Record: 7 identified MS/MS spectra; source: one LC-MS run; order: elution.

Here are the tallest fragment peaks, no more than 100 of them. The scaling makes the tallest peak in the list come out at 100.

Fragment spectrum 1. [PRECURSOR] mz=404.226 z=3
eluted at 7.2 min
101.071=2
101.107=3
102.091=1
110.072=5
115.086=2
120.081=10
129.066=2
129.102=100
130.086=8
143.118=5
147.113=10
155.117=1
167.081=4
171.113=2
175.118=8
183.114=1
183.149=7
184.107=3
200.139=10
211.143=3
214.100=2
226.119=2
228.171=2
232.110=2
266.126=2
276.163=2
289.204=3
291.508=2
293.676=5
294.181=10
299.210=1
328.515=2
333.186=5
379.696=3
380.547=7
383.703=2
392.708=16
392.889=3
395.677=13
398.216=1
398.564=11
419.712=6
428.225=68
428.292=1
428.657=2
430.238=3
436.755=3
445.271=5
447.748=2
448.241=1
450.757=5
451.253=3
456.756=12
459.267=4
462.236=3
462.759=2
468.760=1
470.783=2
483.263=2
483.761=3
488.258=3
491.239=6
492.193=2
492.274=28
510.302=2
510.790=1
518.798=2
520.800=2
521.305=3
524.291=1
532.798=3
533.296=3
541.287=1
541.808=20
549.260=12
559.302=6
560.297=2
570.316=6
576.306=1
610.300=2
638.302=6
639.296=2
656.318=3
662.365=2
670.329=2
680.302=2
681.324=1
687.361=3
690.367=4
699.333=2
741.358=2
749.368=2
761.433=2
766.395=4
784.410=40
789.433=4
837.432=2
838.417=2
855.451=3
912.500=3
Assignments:
m/z 175.12: y1+ +R
m/z 333.19: y3+ +SA
m/z 430.24: y4+ +P
m/z 293.68: y5++ +R
m/z 379.70: y7++ +GD
m/z 855.45: y8+ +P
m/z 428.23: y8++
m/z 492.27: y9++ +K
m/z 328.52: y9+++
m/z 541.81: y10++ +V
m/z 570.32: y11++ +G
m/z 380.55: y11+++
m/z 129.07: b2+ +AG
m/z 510.30: b6+
m/z 483.26: b10++
m/z 741.36: y7-NH3+
m/z 837.43: y8-H2O+
m/z 838.42: y8-NH3+
m/z 419.71: y8-NH3++
m/z 483.76: y9-NH3++
m/z 532.80: y10-H2O++
m/z 533.30: y10-NH3++
m/z 101.07: a2+
m/z 200.14: a3+
m/z 398.22: parent-H2O+++
m/z 101.11: Imm-K
Peptide call: AGVKPGDRPSAR (99%)
Mods: none | Elemental formula: C50H87N19O16 | Backbone bonds with an ion: 11 of 11

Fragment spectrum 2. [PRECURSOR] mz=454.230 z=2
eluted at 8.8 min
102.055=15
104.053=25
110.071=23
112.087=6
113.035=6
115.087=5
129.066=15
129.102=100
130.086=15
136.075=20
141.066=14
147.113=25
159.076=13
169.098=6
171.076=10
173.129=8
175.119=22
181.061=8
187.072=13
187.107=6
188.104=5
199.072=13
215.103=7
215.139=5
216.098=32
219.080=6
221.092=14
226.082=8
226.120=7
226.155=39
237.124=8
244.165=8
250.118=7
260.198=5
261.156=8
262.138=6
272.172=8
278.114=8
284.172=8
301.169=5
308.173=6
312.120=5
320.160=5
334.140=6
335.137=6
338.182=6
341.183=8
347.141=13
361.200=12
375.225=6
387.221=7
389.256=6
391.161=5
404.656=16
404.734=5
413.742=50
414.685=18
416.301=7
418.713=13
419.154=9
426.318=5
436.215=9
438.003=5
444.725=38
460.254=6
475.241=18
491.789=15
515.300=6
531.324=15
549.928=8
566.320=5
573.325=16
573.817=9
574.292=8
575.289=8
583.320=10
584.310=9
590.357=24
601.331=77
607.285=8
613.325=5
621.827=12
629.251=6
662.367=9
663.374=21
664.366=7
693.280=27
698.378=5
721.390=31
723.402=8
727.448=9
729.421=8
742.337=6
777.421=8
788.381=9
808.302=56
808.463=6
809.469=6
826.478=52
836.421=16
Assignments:
m/z 147.11: y1+ +K
m/z 262.14: y2+ +D
m/z 375.23: y3+ +L
m/z 590.36: y5+ +SK
m/z 721.39: y6+ +M
m/z 361.20: y6++
m/z 836.42: y7+ +D
m/z 418.71: y7++
m/z 187.07: b2+ +AD
m/z 129.10: y1-H2O+
m/z 130.09: y1-NH3+
m/z 573.33: y5-NH3+
m/z 159.08: a2+
m/z 104.05: Imm-M
Peptide call: ADMSKLDK (99%)
Mods: none | Elemental formula: C37H66N10O14S | Backbone bonds with an ion: 6 of 7

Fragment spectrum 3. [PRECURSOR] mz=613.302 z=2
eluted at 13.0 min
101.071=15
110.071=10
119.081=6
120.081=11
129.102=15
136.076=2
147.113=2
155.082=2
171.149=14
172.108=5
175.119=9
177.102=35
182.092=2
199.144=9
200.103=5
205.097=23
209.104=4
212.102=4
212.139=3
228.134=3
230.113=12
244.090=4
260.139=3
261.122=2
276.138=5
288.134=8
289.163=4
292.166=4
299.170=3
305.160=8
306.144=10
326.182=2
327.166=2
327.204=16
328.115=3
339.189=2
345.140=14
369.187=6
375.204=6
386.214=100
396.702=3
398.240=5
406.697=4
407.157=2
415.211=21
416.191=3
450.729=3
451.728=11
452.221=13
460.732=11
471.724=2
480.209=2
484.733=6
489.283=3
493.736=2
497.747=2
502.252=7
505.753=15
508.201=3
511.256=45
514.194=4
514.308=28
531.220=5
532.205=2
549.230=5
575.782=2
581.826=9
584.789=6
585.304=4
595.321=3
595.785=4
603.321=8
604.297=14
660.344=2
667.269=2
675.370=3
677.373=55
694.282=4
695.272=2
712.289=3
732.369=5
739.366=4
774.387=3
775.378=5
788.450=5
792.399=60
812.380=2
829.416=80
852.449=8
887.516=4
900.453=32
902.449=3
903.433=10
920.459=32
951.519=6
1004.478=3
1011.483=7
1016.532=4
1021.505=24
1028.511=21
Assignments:
m/z 175.12: y1+ +R
m/z 289.16: y3+ +GG
m/z 386.21: y4+ +P
m/z 514.31: y5+ +K
m/z 677.37: y6+ +Y
m/z 339.19: y6++
m/z 792.40: y7+ +D
m/z 396.70: y7++
m/z 920.46: y8+ +Q
m/z 460.73: y8++
m/z 1021.51: y9+ +T
m/z 511.26: y9++
m/z 584.79: y10++ +F
m/z 205.10: b2+ +GF
m/z 306.14: b3+ +T
m/z 549.23: b5+ +QD
m/z 712.29: b6+ +Y
m/z 369.19: y4-NH3+
m/z 660.34: y6-NH3+
m/z 774.39: y7-H2O+
m/z 775.38: y7-NH3+
m/z 902.45: y8-H2O+
m/z 903.43: y8-NH3+
m/z 451.73: y8-H2O++
m/z 452.22: y8-NH3++
m/z 1004.48: y9-NH3+
m/z 502.25: y9-H2O++
m/z 575.78: y10-H2O++
m/z 288.13: b3-H2O+
m/z 416.19: b4-H2O+
m/z 531.22: b5-H2O+
m/z 532.21: b5-NH3+
m/z 694.28: b6-H2O+
m/z 695.27: b6-NH3+
m/z 177.10: a2+
m/z 604.30: parent-H2O++
m/z 155.08: int. PG
m/z 212.10: int. PGG
m/z 230.11: int. TQ
m/z 292.17: int. YK
m/z 345.14: int. TQD
m/z 407.16: int. QDY
m/z 508.20: int. TQDY
m/z 101.07: Imm-Q
m/z 120.08: Imm-F
m/z 136.08: Imm-Y
Peptide call: GFTQDYKPGGR (99%)
Mods: none | Elemental formula: C54H80N16O17 | Backbone bonds with an ion: 9 of 10
Apparently also in the isolation window: VVQAPENGGLSR, 2+, precursor 613.83. Ions: b2+ 199.14, b3+ 327.20, b4+ 398.24, y6+ 603.32, y8+ 829.42, y9+ 900.45, y10+ 1028.51

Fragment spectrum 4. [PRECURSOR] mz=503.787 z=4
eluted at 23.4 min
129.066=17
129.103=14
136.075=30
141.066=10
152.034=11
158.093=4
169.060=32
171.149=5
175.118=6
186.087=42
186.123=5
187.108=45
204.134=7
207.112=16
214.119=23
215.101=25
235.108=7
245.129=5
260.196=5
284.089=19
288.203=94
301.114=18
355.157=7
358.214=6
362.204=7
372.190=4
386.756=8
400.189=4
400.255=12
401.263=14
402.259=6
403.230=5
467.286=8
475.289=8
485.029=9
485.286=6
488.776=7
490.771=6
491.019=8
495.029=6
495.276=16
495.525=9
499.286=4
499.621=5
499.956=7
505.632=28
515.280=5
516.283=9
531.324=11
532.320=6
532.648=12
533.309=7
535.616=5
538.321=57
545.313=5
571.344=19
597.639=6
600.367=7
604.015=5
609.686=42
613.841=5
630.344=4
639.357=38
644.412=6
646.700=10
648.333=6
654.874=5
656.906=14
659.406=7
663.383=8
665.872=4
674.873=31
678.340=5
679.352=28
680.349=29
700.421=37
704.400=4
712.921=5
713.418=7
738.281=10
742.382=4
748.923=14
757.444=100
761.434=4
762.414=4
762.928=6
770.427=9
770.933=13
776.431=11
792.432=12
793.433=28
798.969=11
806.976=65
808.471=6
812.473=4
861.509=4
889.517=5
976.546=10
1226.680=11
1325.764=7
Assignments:
m/z 175.12: y1+ +R
m/z 288.20: y2+ +I
m/z 403.23: y3+ +D
m/z 531.32: y4+ +K
m/z 644.41: y5+ +I
m/z 386.76: y6++ +K
m/z 600.37: y10++
m/z 656.91: y11++ +I
m/z 700.42: y12++ +S
m/z 467.29: y12+++
m/z 757.44: y13++ +N
m/z 806.98: y14++ +V
m/z 538.32: y14+++
m/z 571.34: y15+++ +V
m/z 609.69: y16+++ +D
m/z 186.09: b2+ +GQ
m/z 301.11: b3+ +D
m/z 169.06: b2-NH3+
m/z 284.09: b3-NH3+
m/z 158.09: a2+
m/z 499.29: parent-H2O++++
m/z 186.12: int. VN-CO
m/z 187.11: int. DV-CO
m/z 214.12: int. VN
m/z 215.10: int. DV
Peptide call: GQDVVNSIVRGDKIKDIR (99%)
Mods: none | Elemental formula: C85H150N28O28 | Backbone bonds with an ion: 13 of 17

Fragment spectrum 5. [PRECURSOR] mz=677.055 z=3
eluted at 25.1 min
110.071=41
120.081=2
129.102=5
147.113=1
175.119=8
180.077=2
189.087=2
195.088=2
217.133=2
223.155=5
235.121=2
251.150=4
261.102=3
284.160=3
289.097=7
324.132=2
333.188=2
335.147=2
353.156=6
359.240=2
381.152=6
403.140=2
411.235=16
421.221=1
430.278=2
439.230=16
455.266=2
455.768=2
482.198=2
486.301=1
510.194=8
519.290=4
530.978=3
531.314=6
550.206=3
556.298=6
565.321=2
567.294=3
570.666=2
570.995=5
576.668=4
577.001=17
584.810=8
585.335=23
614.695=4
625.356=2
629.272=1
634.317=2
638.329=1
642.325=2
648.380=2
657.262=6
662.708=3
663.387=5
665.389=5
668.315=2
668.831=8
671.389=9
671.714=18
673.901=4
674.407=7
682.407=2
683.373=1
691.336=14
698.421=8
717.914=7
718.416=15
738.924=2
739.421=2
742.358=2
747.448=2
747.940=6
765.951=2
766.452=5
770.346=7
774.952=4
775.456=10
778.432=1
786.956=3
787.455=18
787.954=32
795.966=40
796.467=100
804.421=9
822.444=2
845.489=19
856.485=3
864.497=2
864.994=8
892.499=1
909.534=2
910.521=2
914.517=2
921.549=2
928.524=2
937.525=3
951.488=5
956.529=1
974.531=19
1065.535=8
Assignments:
m/z 175.12: y1+ +R
m/z 430.28: y4+ +LAA
m/z 909.53: y8+
m/z 455.27: y8++
m/z 673.90: y12++
m/z 747.45: y13++ +F
m/z 795.97: y14++ +P
m/z 864.50: y15++ +H
m/z 576.67: y15+++
m/z 189.09: b2+ +ST
m/z 439.23: b4+ +LH
m/z 892.50: b16++
m/z 665.39: y12-NH3++
m/z 738.92: y13-NH3++
m/z 786.96: y14-H2O++
m/z 787.46: y14-NH3++
m/z 284.16: b3-H2O+
m/z 421.22: b4-H2O+
m/z 411.24: a4+
m/z 671.39: parent-NH3+++
m/z 682.41: int. PFPALR
m/z 110.07: Imm-H
m/z 120.08: Imm-F
m/z 455.77: y8++ M+1
m/z 739.42: y13-NH3++ M+1
m/z 787.95: y14-NH3++ M+1
Peptide call: STLHPFPALRPPRELAAR (99%)
Mods: none | Elemental formula: C92H149N29O23 | Backbone bonds with an ion: 9 of 17

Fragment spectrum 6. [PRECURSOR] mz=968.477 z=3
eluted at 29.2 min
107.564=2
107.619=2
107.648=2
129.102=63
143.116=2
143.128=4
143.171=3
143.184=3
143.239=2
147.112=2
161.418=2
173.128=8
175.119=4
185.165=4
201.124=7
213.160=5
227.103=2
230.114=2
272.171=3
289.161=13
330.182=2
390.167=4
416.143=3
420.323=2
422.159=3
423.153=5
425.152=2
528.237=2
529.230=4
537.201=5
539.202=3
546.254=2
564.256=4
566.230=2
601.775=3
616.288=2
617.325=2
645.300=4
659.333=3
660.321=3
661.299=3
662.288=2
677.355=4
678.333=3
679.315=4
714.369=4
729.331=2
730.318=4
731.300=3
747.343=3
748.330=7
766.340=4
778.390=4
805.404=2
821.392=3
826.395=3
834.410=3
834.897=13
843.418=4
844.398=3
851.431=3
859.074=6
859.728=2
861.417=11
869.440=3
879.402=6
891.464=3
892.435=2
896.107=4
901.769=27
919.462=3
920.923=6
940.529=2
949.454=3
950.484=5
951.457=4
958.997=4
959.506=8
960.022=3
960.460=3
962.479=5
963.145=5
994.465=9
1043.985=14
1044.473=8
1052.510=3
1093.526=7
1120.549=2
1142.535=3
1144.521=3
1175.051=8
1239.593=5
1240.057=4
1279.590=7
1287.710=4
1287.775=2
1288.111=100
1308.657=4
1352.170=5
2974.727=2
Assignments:
m/z 175.12: y1+ +R
m/z 289.16: y2+ +N
m/z 645.30: y6+
m/z 834.90: y15++
m/z 920.92: y17++ +GD
m/z 994.47: y18++ +F
m/z 1043.99: y19++ +V
m/z 1093.53: y20++ +V
m/z 1175.05: y21++ +Y
m/z 1239.59: y22++ +E
m/z 1288.11: y23++ +P
m/z 859.07: y23+++
m/z 1352.17: y24++ +K
m/z 901.77: y24+++
m/z 201.12: b2+ +TV
m/z 529.23: y10-NH3++
m/z 826.40: y15-NH3++
m/z 1279.59: y23-NH3++
m/z 173.13: a2+
m/z 962.48: parent-H2O+++
m/z 390.17: int. PEY
Peptide call: TVKPEYVVFGDSITHRWGGEPSGDNR (90%)
Mods: none | Elemental formula: C128H191N37O41 | Backbone bonds with an ion: 12 of 25

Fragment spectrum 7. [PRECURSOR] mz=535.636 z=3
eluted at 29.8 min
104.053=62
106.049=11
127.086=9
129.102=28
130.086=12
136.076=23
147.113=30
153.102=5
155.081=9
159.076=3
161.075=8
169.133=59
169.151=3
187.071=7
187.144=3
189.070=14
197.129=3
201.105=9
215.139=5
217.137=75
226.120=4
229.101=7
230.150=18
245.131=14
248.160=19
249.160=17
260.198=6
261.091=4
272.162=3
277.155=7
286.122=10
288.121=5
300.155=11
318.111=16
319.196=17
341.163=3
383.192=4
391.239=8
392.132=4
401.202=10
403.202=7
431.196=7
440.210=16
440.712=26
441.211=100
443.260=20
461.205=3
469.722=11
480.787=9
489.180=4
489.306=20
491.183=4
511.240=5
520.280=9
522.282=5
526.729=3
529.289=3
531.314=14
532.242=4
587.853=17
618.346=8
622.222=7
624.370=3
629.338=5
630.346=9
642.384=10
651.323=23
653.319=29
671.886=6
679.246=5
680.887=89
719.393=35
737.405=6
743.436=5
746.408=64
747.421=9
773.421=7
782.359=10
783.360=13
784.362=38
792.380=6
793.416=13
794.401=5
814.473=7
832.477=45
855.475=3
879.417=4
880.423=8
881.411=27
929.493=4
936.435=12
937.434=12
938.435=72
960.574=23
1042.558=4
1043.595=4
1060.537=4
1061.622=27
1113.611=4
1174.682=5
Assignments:
m/z 147.11: y1+ +K
m/z 248.16: y2+ +T
m/z 319.20: y3+ +A
m/z 489.31: y5+ +GI
m/z 618.35: y6+ +E
m/z 719.39: y7+ +T
m/z 832.48: y8+ +I
m/z 960.57: y9+ +K
m/z 480.79: y9++
m/z 1061.62: y10+ +T
m/z 531.31: y10++
m/z 587.85: y11++ +I
m/z 680.89: y13++ +GE
m/z 746.41: y14++ +M
m/z 245.13: b2+ +IM
m/z 431.20: b4+ +GE
m/z 773.42: b7+ +ITK
m/z 129.10: y1-H2O+
m/z 130.09: y1-NH3+
m/z 230.15: y2-H2O+
m/z 814.47: y8-H2O+
m/z 671.89: y13-H2O++
m/z 737.41: y14-H2O++
m/z 217.14: a2+
m/z 403.20: a4+
m/z 159.08: int. GE-CO
m/z 187.07: int. GE
m/z 187.14: int. IT-CO
m/z 197.13: int. IT-H2O
m/z 215.14: int. IT
m/z 288.12: int. TEG
m/z 300.16: int. GEI
m/z 318.11: int. MGE
m/z 401.20: int. GEIT
m/z 104.05: Imm-M
Peptide call: IMGEITKITEGIATK (99%)
Mods: none | Elemental formula: C70H125N17O23S | Backbone bonds with an ion: 12 of 14
Apparently also in the isolation window: MGPMMEMIK, 2+, precursor 534.24. Ions: b2+ 189.07, y2+ 260.20, b3+ 286.12, y3+ 391.24, y4+ 520.28, y5+ 651.32, y6+ 782.36, y7+ 879.42, y8+ 936.44

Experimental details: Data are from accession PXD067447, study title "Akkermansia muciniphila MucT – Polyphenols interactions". The biological source of the sample is Akkermansia muciniphila ATCC BAA-835. Conditions of this sample: strain: MucT (ATCC BAA-835); material: cells; medium: basal medium; treatment: vehicle control; time: 12 h. Enzyme used for proteolysis: trypsin. Note that the data were acquired on Orbitrap Exploris 480 with HCD fragmentation.